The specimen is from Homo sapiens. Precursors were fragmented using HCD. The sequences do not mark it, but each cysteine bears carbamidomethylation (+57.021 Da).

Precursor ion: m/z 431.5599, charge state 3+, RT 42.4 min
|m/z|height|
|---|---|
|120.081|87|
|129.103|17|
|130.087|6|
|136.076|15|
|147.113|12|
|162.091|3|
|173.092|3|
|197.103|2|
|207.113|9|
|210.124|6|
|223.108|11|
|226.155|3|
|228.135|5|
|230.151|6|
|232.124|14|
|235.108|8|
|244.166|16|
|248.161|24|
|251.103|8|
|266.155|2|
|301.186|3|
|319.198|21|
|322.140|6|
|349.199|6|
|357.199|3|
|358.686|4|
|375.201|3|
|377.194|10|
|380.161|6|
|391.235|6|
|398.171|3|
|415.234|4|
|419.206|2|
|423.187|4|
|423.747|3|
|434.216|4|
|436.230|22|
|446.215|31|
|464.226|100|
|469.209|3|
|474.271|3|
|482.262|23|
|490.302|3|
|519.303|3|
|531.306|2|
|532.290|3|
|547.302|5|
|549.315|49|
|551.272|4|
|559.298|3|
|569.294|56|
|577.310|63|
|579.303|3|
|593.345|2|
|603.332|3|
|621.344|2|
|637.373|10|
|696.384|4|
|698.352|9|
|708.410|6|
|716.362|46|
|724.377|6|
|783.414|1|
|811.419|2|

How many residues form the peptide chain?
Length: 11 residues.

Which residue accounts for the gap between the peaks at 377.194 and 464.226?
The gap is 87.032, which matches serine (S), residue mass 87.032.

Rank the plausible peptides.
  RGYSIFSYATK (almost certain)

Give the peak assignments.
F immonium (120.08), y1-H2O (129.10), y1-NH3 (130.09), Y immonium (136.08), y1 (147.11), internal-AT (173.09), b2-NH3 (197.10), internal-FS-CO (207.11), internal-YS-CO (223.11), y2-H2O (230.15), internal-FS (235.11), y2 (248.16), internal-YS (251.10), y3-H2O (301.19), y3 (319.20), internal-SYA (322.14), a3 (349.20), y6^2+ (358.69), b3 (377.19), internal-FSY-H2O (380.16), internal-FSY (398.17), internal-SYAT (423.19), a4 (436.23), b4-H2O (446.22), b4 (464.23), internal-FSYA (469.21), y4 (482.26), a5 (549.32), b5-H2O (559.30), y5 (569.29), b5 (577.31), a6 (696.38), y6-H2O (698.35), y6 (716.36), b6 (724.38)

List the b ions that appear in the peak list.
b3, b4, b5 and b6.

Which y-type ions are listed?
y1, y2, y3, y4, y5 and y6.